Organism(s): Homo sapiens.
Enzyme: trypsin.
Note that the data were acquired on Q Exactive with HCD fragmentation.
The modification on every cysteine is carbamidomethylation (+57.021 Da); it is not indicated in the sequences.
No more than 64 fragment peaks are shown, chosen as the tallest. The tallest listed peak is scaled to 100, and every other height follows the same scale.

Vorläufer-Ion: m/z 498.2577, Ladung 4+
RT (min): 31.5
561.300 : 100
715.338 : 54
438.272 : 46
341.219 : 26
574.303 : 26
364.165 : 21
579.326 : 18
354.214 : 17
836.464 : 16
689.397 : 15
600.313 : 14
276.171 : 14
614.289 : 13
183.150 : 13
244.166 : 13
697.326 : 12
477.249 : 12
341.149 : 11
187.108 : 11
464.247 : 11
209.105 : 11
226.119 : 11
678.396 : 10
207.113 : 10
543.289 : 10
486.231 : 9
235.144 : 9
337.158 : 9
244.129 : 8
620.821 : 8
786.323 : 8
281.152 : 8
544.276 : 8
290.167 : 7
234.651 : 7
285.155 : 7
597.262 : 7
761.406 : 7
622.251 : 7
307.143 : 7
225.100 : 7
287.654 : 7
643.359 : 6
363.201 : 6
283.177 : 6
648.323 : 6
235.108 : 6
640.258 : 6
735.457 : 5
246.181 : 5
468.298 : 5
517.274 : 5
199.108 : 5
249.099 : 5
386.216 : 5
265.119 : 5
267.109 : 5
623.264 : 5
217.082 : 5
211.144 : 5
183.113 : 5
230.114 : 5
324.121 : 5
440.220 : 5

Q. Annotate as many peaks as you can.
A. 230.114 (b2); 281.152 (y5^2); 341.149 (DPQ internal); 363.201 (y3); 386.216 (b3); 464.247 (y4); 486.231 (RVDD internal); 517.274 (y9-NH3^2); 543.289 (y5-H2O); 544.276 (y5-NH3); 561.300 (y5); 600.313 (b5); 689.397 (y6); 697.326 (b6-H2O); 715.338 (b6); 836.464 (y7)

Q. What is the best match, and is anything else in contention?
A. TQRVDDPQDVFKPTTSR
ID confidence: high

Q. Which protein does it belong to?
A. SUN domain-containing protein 1 (SUN1, O94901), residues 329 to 345.

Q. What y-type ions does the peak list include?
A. y3, y4, y5, y6 and y7.

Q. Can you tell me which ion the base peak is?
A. m/z 561.300 is due to y5, that is, the last 5 residues (PTTSR), charge 1+.